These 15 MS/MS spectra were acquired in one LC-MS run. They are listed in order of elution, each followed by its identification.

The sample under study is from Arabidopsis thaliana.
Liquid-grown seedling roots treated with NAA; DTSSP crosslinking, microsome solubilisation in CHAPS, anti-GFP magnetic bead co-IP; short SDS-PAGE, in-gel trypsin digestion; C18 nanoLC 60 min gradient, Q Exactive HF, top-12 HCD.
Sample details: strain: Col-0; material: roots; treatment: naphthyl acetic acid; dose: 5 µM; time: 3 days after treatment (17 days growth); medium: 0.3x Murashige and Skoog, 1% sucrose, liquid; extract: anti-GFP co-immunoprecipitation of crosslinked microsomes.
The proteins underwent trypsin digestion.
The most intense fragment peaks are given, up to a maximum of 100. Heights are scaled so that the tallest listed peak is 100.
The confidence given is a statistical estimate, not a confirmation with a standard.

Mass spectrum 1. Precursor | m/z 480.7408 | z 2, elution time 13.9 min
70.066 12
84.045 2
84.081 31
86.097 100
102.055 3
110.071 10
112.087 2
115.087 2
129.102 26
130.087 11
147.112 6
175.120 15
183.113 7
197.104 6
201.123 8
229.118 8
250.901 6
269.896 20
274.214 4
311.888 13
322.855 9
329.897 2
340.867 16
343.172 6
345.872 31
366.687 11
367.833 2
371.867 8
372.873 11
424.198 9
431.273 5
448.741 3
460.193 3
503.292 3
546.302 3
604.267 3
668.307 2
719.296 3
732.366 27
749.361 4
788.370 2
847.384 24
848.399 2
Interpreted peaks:
y1+ +K	147.112
y3+ +RQ	431.273
y4+ +D	546.302
y6+ +GE	732.366
y6++	366.687
y7+ +D	847.384
y7++	424.198
b2+ +LD	229.118
y1-H2O+	129.102
y1-NH3+	130.087
b6-H2O+	668.307
a2+	201.123
imm. E-H2O	84.045
imm. K-NH3	84.081
imm. L/I	86.097
imm. E	102.055
imm. R-NH3	112.087
Best candidate: LDGEDRQK
Match confidence: almost certain
Modified residues: none

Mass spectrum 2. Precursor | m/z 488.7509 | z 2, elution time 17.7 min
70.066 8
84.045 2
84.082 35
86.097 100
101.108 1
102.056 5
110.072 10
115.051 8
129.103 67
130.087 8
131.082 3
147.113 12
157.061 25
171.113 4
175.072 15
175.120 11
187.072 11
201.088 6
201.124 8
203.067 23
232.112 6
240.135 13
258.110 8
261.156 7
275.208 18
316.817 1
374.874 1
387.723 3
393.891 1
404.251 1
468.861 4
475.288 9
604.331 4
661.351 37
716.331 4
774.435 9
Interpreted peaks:
y1+ +K	147.113
y2+ +K	275.208
y3+ +E	404.251
y4+ +A	475.288
y5+ +E	604.331
y6+ +G	661.351
y7+ +L	774.435
y7++	387.723
b2+ +SD	203.067
y1-H2O+	129.103
y1-NH3+	130.087
a2+	175.072
int LG	171.113
int GE	187.072
int EA	201.088
int GEA	258.110
imm. E-H2O	84.045
imm. K-NH3	84.082
imm. L/I	86.097
imm. K	101.108
imm. E	102.056
Best candidate: SDLGEAEKK
Match confidence: almost certain
Modified residues: none

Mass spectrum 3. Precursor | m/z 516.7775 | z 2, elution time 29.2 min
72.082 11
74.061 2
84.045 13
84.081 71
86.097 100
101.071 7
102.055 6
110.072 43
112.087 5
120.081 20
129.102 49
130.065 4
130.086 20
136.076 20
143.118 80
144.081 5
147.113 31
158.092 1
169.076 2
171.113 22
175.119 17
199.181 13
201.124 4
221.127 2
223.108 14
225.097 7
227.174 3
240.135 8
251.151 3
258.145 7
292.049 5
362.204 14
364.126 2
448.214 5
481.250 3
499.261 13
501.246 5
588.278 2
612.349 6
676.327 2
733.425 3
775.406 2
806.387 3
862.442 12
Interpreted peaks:
y1+ +K	147.113
y3+ +SQ	362.204
y4+ +H	499.261
y5+ +L	612.349
y6+ +Y	775.406
y7+ +S	862.442
b2+ +GL	171.113
b3+ +S	258.145
y1-H2O+	129.102
y1-NH3+	130.086
y4-H2O+	481.250
b3-H2O+	240.135
a2+	143.118
int LS	201.124
int HS	225.097
int LH	251.151
int SYLH	501.246
imm. Q-NH3	84.045
imm. K-NH3	84.081
imm. L/I	86.097
imm. Q	101.071
imm. H	110.072
imm. Y	136.076
Best candidate: GLSYLHSQK
Match confidence: almost certain
Modified residues: none

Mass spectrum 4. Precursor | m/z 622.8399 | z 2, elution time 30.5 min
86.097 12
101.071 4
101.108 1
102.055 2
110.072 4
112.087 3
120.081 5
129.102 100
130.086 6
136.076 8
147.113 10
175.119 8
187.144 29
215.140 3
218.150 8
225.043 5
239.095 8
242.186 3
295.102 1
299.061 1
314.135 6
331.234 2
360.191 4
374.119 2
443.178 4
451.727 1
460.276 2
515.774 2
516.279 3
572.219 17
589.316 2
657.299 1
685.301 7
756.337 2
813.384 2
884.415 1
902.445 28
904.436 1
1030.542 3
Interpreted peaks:
y1+ +K	147.113
y2+ +A	218.150
y3+ +I	331.234
y4+ +E	460.276
y5+ +E	589.316
y8+ +PTD	902.445
y8++	451.727
y9+ +K	1030.542
y9++	515.774
b2+ +TL	215.140
y1-H2O+	129.102
y1-NH3+	130.086
a2+	187.144
int PTD	314.135
int DEE	374.119
int PTDE	443.178
int PTDEE	572.219
int PTDEEI	685.301
imm. L/I	86.097
imm. K	101.108
imm. E	102.055
Best candidate: TLKPTDEEIAK
Match confidence: almost certain
Modified residues: none

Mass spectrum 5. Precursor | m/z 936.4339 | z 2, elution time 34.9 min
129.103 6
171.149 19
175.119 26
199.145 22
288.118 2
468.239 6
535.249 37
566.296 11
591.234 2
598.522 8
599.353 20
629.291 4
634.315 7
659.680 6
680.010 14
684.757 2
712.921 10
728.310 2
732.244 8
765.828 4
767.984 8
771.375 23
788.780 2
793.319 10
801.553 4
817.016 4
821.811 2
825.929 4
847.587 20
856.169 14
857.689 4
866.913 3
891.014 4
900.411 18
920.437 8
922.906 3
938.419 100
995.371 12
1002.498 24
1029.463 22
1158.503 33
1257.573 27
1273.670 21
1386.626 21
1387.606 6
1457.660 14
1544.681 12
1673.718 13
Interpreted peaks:
y1+ +R	175.119
y5+	535.249
y6+ +V	634.315
y7+ +H	771.375
y8+ +E	900.411
y9+ +E	1029.463
y10+ +E	1158.503
y11+ +V	1257.573
y11++	629.291
y12+ +E	1386.626
y13+ +A	1457.660
y14+ +S	1544.681
y15+ +E	1673.718
b2+ +VV	199.145
a2+	171.149
int ESA	288.118
Best candidate: VVESAEVEEEHVGSSER
Match confidence: almost certain
Modified residues: none

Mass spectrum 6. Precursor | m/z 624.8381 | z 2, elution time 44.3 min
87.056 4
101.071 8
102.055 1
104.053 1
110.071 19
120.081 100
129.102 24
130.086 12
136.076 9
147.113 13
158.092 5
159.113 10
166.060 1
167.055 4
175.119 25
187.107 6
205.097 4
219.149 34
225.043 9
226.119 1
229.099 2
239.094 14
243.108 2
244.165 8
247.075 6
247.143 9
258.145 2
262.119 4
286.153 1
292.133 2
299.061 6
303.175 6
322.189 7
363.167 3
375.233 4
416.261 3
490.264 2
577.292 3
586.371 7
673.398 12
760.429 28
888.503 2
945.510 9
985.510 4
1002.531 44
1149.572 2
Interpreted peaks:
y1+ +R	175.119
y2+ +Q	303.175
y3+ +I	416.261
y5+ +GL	586.371
y6+ +S	673.398
y7+ +S	760.429
y9+ +GQ	945.510
y10+ +G	1002.531
b2+ +VF	247.143
y1-NH3+	158.092
y10-NH3+	985.510
b3-H2O+	286.153
a2+	219.149
int FG	205.097
int GGQ	243.108
int SGL	258.145
int FGG	262.119
imm. Q	101.071
imm. F	120.081
Best candidate: VFGGQSSGLIQR
Match confidence: almost certain
Modified residues: none

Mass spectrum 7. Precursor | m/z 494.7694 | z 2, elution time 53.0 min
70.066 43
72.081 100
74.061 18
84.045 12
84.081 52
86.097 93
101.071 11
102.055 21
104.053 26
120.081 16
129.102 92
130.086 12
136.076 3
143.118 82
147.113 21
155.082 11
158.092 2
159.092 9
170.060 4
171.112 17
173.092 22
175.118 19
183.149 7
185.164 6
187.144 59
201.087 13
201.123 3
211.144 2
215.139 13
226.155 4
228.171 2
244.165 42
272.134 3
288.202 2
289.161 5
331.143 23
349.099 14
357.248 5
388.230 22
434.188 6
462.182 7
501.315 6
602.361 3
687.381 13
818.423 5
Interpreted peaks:
y1+ +K	147.113
y2+ +P	244.165
y3+ +L	357.248
y6+ +C(cam)GL	687.381
y7+ +M	818.423
b2+ +AV	171.112
b4+ +MC(cam)	462.182
y1-H2O+	129.102
y1-NH3+	130.086
y2-H2O+	226.155
a2+	143.118
a4+	434.188
int LP-CO	183.149
int LP	211.144
int C(cam)GL	331.143
int MC(cam)G	349.099
imm. P	70.066
imm. V	72.081
imm. K-NH3	84.081
imm. L/I	86.097
imm. M	104.053
Best candidate: AVMC(cam)GLLPK
Match confidence: almost certain
Modified residues: carbamidomethylation on C4

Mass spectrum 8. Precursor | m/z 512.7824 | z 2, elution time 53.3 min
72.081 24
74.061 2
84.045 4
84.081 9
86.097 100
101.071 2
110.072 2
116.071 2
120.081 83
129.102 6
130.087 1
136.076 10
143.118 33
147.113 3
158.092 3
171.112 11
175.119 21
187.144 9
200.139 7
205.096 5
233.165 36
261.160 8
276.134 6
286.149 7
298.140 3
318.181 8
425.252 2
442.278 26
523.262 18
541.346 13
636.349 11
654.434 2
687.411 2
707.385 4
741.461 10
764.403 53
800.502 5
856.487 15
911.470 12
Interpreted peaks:
y1+ +R	175.119
y4+ +GYQ	523.262
y5+ +L	636.349
y6+ +A	707.385
y7+ +G	764.403
y8+ +F	911.470
b2+ +LF	261.160
b3+ +G	318.181
y1-NH3+	158.092
y2-NH3+	286.149
a2+	233.165
int LG-CO	143.118
int LG	171.112
int FG	205.096
int FGA	276.134
imm. Q-NH3	84.045
imm. L/I	86.097
imm. Q	101.071
imm. F	120.081
imm. Y	136.076
Best candidate: LFGALGYQR
Match confidence: almost certain
Modified residues: none

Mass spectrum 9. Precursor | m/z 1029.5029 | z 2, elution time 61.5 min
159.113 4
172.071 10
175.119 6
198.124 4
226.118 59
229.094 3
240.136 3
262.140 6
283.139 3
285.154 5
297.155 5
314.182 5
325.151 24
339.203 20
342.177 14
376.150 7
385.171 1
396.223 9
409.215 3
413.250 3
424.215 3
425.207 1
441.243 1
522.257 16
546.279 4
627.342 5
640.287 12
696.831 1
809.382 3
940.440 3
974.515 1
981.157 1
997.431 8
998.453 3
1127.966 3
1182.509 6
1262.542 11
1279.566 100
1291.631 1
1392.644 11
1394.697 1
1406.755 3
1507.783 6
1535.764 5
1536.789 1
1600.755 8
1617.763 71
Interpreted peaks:
y1+ +R	175.119
y3+ +SF	409.215
y4+ +H	546.279
y8+	997.431
y10+ +GQ	1182.509
y11+ +P	1279.566
y11++	640.287
y12+ +L	1392.644
y12++	696.831
y14+ +PQ	1617.763
y14++	809.382
b2+ +GN	172.071
b3+ +L	285.154
b4+ +G	342.177
b5+ +V	441.243
y11-NH3+	1262.542
y14-NH3+	1600.755
b4-NH3+	325.151
b5-NH3+	424.215
a4+	314.182
a5+	413.250
int PQ-CO	198.124
int PQ	226.118
int PGQ	283.139
int PQL	339.203
int QLPG	396.223
Best candidate: GNLGVPQLPGQGC(cam)SFHSFR
Match confidence: almost certain
Modified residues: carbamidomethylation on C13 | Protein match: Trafficking protein particle complex subunit (At1g51160, A0A384KVJ5) | Organism: Arabidopsis thaliana

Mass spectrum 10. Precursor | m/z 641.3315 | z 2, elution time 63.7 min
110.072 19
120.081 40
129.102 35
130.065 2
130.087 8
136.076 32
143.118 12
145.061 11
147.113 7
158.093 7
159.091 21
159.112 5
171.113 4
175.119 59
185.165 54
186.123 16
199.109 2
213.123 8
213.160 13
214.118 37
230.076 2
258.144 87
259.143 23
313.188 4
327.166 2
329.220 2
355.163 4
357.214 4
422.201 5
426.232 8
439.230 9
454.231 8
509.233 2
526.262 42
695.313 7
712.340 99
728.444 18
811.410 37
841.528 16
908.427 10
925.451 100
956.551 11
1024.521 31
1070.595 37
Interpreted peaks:
y1+ +R	175.119
y3+ +YT	439.230
y4+ +S	526.262
y5+ +W	712.340
y6+ +V	811.410
y7+ +N	925.451
y8+ +V	1024.521
b2+ +SG	145.061
b3+ +L	258.144
b4+ +V	357.214
y1-NH3+	158.093
y2-NH3+	259.143
y3-NH3+	422.201
y4-NH3+	509.233
y5-NH3+	695.313
y7-NH3+	908.427
b5-NH3+	454.231
a4+	329.220
int GL-CO	143.118
int GL	171.113
int VN-CO	186.123
int VN	214.118
int VNV	313.188
imm. Y	136.076
imm. W	159.091
Best candidate: SGLVNVWSYTR
Match confidence: almost certain
Modified residues: none
Probably mixed in: LVNDLNNVLLR (2+, m/z 641.88): b2+ 213.160, y6+ 728.444, y7+ 841.528, y8+ 956.551, y9+ 1070.595

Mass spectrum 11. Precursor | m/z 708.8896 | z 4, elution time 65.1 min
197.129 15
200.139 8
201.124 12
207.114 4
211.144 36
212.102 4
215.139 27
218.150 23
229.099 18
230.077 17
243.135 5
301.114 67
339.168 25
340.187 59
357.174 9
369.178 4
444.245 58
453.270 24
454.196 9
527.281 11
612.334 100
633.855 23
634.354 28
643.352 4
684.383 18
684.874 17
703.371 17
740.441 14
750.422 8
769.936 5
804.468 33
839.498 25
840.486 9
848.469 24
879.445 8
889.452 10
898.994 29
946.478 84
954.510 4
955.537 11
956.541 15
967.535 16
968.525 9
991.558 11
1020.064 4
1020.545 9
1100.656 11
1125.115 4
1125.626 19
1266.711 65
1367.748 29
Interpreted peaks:
y2+ +AK	218.150
y4+ +PE	444.245
y6+ +PA	612.334
y7+ +K	740.441
y8+ +V	839.498
y9+ +D	954.510
y12+ +PSK	1266.711
y12++	633.855
y13+ +T	1367.748
y13++	684.383
y17++	848.469
y18++ +T	898.994
y19++ +L	955.537
y20++ +E	1020.064
y22++ +PL	1125.115
y22+++	750.422
y2-H2O+	200.139
y2-NH3+	201.124
b4-NH3+	339.168
b5-NH3+	454.196
int LT-H2O	197.129
int LP	211.144
int LT	215.139
int ND	230.077
int AND	301.114
int PLE	340.187
int APEA	369.178
int LPLE	453.270
y12++ isotope	634.354
Best candidate: GLANDLPLELTGTAVTPSKDVKPAPEAK
Match confidence: highly likely
Modified residues: none | Protein match: Allene oxide cyclase 3, chloroplastic (AOC3, Q9LS01) | Organism: Arabidopsis thaliana
Probably mixed in: EINIGWTEANLR (2+, m/z 708.37): b2+ 243.135, b3+ 357.174, b5+ 527.281, y6+ 703.371, y7+ 889.452, y8+ 946.478

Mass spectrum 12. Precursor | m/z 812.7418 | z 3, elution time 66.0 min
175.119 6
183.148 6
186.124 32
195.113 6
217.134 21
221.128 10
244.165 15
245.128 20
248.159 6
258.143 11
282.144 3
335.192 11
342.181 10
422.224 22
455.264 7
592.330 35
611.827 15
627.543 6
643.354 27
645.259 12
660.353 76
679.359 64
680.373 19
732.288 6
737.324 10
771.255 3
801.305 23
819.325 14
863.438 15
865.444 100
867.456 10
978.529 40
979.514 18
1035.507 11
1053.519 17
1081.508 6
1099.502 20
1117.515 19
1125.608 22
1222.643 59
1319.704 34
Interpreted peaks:
y2+ +TK	248.159
y3+ +S	335.192
y4+ +S	422.224
y6+ +GL	592.330
y7+ +S	679.359
y8+ +W	865.444
y9+ +I	978.529
y10+ +F	1125.608
y11+ +P	1222.643
y11++	611.827
y12+ +P	1319.704
y12++	660.353
b11+	1117.515
b11-CH4SO+	1053.519
b11-H2O+	1099.502
int GK	186.124
int PP	195.113
int PF-CO	217.134
int PF	245.128
int SGL	258.143
int PPS	282.144
int PPF	342.181
int PPFI	455.264
Best candidate: LGKPPSSM(ox)ESSPPFIWSGLSSTK
Match confidence: highly likely
Modified residues: oxidation on M8

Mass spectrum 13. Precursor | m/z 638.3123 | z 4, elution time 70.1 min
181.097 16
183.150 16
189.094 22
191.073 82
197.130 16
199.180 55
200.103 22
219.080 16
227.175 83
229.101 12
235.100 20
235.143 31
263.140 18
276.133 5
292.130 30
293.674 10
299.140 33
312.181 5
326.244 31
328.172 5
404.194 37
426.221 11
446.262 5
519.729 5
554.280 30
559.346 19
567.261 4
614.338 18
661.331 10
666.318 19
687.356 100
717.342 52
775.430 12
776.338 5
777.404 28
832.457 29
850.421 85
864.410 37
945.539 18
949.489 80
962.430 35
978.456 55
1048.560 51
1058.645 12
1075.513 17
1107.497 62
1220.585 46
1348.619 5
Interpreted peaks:
y2+ +HR	312.181
y3+ +N	426.221
y4+ +Q	554.280
y5+ +Y	717.342
y6+ +F	864.410
y7+ +N	978.456
y8+ +E	1107.497
y9+ +L	1220.585
y10+ +Q	1348.619
b2+ +M(ox)K	276.133
b3+ +Q	404.194
b5+ +PI	614.338
b6+ +Y	777.404
y10-NH3++	666.318
Best candidate: M(ox)KQPIYVYYQLENFYQNHR
Match confidence: almost certain
Modified residues: oxidation on M1

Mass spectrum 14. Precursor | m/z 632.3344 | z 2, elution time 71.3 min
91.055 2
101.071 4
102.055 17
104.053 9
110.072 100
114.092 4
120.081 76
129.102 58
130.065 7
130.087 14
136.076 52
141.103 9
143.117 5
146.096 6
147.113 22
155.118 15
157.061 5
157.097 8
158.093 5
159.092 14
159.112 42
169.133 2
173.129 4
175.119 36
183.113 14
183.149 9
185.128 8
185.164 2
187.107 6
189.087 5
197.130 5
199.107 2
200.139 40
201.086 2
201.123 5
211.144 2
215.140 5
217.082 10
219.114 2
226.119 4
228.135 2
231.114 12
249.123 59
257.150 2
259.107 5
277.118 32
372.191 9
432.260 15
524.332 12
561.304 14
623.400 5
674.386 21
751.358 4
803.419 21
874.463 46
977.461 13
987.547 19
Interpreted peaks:
y1+ +R	175.119
y4+ +SLG	432.260
y5+ +E	561.304
y6+ +I	674.386
y7+ +E	803.419
y8+ +A	874.463
y9+ +I	987.547
b2+ +EF	277.118
y1-NH3+	158.093
b2-H2O+	259.107
b3-H2O+	372.191
a1+	102.055
a2+	249.123
int SL-CO	173.129
int SL-H2O	183.113
int IA	185.128
int ES-CO	189.087
int AE	201.086
int SL	201.123
int ES	217.082
imm. F	120.081
Best candidate: EFIAEIESLGR
Match confidence: almost certain
Modified residues: none

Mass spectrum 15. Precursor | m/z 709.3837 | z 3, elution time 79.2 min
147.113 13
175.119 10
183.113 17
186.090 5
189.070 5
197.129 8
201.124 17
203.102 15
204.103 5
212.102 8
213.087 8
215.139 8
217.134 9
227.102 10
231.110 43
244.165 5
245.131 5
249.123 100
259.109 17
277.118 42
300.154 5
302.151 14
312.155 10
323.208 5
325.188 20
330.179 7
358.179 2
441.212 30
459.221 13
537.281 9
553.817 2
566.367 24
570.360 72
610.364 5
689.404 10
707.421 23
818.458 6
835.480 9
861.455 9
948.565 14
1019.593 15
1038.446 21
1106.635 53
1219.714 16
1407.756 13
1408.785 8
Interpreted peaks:
y1+ +K	147.113
y5+	570.360
y6+ +H	707.421
y7+ +Q	835.480
y8+ +L	948.565
y9+ +A	1019.593
y10+ +S	1106.635
y10++	553.817
y11+ +I	1219.714
y11++	610.364
y13+ +GM	1407.756
b2+ +EF	277.118
y7-NH3+	818.458
b2-H2O+	259.109
b3-H2O+	358.179
b4-H2O+	459.221
a2+	249.123
int VT-H2O	183.113
int GM	189.070
int VT	201.124
int PN	212.102
int MI	245.131
int EIG	300.154
int IGM	302.151
int PNL	325.188
Best candidate: EFVTEIGMISALQHPNLVK
Match confidence: almost certain
Modified residues: none